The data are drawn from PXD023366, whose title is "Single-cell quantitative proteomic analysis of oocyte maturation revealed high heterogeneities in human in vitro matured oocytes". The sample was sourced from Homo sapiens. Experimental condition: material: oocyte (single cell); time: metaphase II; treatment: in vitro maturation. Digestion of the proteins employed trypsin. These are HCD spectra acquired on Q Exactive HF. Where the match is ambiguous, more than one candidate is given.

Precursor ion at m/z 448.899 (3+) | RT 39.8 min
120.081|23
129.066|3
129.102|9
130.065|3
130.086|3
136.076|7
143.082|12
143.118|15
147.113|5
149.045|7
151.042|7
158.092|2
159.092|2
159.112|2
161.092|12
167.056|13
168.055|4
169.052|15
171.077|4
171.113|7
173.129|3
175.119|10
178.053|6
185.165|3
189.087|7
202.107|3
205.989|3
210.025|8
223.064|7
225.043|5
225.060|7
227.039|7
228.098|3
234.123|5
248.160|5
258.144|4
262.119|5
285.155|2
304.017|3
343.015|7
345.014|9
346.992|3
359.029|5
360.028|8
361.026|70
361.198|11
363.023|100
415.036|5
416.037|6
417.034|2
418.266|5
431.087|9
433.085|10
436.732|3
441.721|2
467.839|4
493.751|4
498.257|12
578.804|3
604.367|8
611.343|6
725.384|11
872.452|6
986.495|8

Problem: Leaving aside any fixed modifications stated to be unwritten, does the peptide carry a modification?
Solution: No modifications to list.

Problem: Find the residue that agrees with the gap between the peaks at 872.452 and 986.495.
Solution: A residue mass of 114.043, that of asparagine (N), matches the observed gap of 114.043.

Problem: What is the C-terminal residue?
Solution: That is arginine (R).

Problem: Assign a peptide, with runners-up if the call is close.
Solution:
* STGLNFNLHWR 99%

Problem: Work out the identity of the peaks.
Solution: Imm-F 120.081 | y1-NH3 158.092 | Imm-W 159.092 | a2 161.092 | b2-H2O 171.077 | y1 175.119 | b2 189.087 | b3-H2O 228.098 | internal-GLN 285.155 | y2 361.198 | y6(2+) 436.732 | y7(2+) 493.751 | y3 498.257 | y9(2+) 578.804 | y4 611.343 | y5 725.384 | y6 872.452 | y7 986.495

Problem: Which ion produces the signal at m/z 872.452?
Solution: The peak at m/z 872.452 is the ion y6, which here means the last 6 residues (FNLHWR), charge 1+.

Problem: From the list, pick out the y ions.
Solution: y1, y2, y3, y4, y5, y6, y7 and y9.